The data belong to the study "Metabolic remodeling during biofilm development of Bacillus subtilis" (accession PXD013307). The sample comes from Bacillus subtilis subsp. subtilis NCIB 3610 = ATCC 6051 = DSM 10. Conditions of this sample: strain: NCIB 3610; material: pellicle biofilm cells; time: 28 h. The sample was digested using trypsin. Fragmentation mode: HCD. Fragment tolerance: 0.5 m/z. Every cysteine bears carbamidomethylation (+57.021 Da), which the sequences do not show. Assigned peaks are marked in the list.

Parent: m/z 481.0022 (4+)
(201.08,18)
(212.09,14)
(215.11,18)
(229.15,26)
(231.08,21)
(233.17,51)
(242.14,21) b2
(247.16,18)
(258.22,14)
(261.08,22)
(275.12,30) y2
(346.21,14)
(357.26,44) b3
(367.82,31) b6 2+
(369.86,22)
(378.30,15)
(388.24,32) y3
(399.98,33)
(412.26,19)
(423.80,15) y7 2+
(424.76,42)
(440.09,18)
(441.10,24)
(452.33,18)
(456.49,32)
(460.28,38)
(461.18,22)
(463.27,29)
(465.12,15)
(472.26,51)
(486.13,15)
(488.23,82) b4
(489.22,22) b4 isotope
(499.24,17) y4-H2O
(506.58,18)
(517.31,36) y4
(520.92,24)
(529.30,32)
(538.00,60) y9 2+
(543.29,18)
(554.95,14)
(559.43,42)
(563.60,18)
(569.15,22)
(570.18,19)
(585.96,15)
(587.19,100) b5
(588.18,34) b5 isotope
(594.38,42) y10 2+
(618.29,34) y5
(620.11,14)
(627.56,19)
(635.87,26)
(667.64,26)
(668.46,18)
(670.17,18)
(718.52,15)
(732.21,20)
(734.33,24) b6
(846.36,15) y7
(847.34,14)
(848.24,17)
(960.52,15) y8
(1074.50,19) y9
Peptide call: KIDMVM(ox)INNNNTELKK
Confidence: 0.99
Elemental formula: C80H141N23O27S2 | Monoisotopic mass: 1919.9809 Da | Cleavages seen: 12 of 15 | Protein: Oligopeptide-binding protein OppA (oppA, P24141) | Protein positions: 247-262 | Order not shown by the fragments: K1-I2